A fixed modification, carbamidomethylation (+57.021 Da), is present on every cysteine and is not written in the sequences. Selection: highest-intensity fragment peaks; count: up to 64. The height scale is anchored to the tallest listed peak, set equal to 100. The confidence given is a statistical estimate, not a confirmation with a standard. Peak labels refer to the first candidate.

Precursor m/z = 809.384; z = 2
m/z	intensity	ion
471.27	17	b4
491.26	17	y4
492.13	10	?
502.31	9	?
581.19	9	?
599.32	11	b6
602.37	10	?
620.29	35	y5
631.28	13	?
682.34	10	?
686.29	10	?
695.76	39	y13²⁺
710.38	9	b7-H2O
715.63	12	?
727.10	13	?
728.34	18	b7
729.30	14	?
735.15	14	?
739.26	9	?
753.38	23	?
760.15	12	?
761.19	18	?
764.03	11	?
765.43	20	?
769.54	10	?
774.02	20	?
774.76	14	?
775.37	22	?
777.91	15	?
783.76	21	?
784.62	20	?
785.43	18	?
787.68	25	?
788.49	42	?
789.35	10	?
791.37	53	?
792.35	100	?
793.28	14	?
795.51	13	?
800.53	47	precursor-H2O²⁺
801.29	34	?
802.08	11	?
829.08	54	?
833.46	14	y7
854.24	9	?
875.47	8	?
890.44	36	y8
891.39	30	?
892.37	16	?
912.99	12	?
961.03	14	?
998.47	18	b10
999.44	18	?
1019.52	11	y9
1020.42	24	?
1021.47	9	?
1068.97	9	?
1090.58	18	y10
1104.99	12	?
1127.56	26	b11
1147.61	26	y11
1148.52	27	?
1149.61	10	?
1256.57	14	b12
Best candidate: VEQ[Deamidated]LGAEGNVEESQK - highly likely, 95%
Chemical formula: C66H108N18O29 | Intensity explained: 28% | Bonds covered: 9 of 14 | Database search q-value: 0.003 | Protein: Putative RNA-binding protein Luc7-like 2 (Luc7l2, Q7TNC4) | Species: Mus musculus | Measured neutral mass: 1616.753 Da | Residues the ladder does not order: V1-E2, Q3-L4, N9-V10, S13-K15

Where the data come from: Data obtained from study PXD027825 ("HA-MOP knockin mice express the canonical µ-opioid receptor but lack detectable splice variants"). The material is from Mus musculus. Experimental condition: material: brain HA immunoprecipitate, HA-MOP gel band; genotype: HA-MOP knock-in (HA-tagged Oprm1); treatment: morphine; dose: 30 mg/kg i.p; time: 30 min; extract: anti-HA immunoprecipitation, in-gel tryptic digest. Digestion was done with trypsin. The instrument in this experiment was LTQ Orbitrap Velos; ions were fragmented by CID. Fragment m/z values are accurate only to about 0.5.